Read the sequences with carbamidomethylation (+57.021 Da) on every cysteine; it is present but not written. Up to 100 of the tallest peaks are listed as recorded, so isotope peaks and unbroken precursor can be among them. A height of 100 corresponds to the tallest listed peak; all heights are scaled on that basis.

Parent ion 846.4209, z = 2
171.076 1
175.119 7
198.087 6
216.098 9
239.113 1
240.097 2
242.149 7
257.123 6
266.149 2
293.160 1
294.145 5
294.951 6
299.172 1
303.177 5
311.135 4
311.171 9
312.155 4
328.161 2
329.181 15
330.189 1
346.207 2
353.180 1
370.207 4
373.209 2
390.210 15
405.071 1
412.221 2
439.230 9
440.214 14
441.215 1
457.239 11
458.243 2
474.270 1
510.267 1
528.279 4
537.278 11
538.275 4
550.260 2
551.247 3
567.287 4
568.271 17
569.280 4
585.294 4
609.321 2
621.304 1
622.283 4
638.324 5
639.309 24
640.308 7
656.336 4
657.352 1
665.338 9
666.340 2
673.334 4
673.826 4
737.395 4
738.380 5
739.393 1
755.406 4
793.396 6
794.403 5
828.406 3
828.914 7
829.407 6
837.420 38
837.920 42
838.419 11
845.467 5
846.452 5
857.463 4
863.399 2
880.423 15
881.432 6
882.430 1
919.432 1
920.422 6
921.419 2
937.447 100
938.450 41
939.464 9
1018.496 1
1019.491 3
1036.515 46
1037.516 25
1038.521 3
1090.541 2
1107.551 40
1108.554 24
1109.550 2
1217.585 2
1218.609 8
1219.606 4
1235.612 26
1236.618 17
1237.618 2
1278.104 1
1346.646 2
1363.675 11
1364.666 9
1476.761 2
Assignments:
| m/z | ion |
|---|---|
| 175.12 | y(1) |
| 198.09 | b(2)-H2O |
| 216.10 | b(2) |
| 242.15 | internal LQ |
| 257.12 | internal QQ |
| 299.17 | internal QAV |
| 303.18 | y(2) |
| 311.17 | b(3)-H2O |
| 312.16 | b(3)-NH3 |
| 328.16 | internal QQA |
| 329.18 | b(3) |
| 370.21 | internal LQQ |
| 390.21 | y(3) |
| 439.23 | b(4)-H2O |
| 440.21 | b(4)-NH3 |
| 441.22 | b(4)-NH3 isotope |
| 457.24 | b(4) |
| 458.24 | b(4) isotope |
| 537.28 | y(4) |
| 567.29 | b(5)-H2O |
| 568.27 | b(5)-NH3 |
| 569.28 | b(5)-NH3 isotope |
| 585.29 | b(5) |
| 638.32 | b(6)-H2O |
| 639.31 | b(6)-NH3 |
| 640.31 | b(6)-NH3 isotope |
| 656.34 | b(6) |
| 665.34 | y(5) |
| 666.34 | y(5) isotope |
| 673.33 | y(12)-H2O++ |
| 673.83 | y(12)-NH3++ |
| 737.40 | b(7)-H2O |
| 738.38 | b(7)-NH3 |
| 755.41 | b(7) |
| 793.40 | y(6) |
| 794.40 | y(6) isotope |
| 837.42 | p-H2O++ |
| 837.92 | p-H2O++ isotope |
| 838.42 | p-H2O++ 2nd isotope |
| 863.40 | y(7)-NH3 |
| 880.42 | y(7) |
| 881.43 | y(7) isotope |
| 882.43 | y(7) 2nd isotope |
| 919.43 | y(8)-H2O |
| 920.42 | y(8)-NH3 |
| 921.42 | y(8)-NH3 isotope |
| 937.45 | y(8) |
| 938.45 | y(8) isotope |
| 1018.50 | y(9)-H2O |
| 1019.49 | y(9)-NH3 |
| 1036.52 | y(9) |
| 1037.52 | y(9) isotope |
| 1038.52 | y(9) 2nd isotope |
| 1107.55 | y(10) |
| 1108.55 | y(10) isotope |
| 1109.55 | y(10) 2nd isotope |
| 1235.61 | y(11) |
| 1236.62 | y(11) isotope |
| 1237.62 | y(11) 2nd isotope |
| 1346.65 | y(12)-NH3 |
| 1363.68 | y(12) |
| 1476.76 | y(13) |
Rank 1: QSLQQAVGSQQFSQR (almost certain, 99%)
PTMs: none; Monoisotopic mass: 1690.8387 Da; Precursor mass error: -6.8 ppm; Explained intensity: 85%; Bonds covered: 13 of 14; Measured neutral mass: 1690.827 Da

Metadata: Organism of origin: Homo sapiens. Fragmentation by HCD.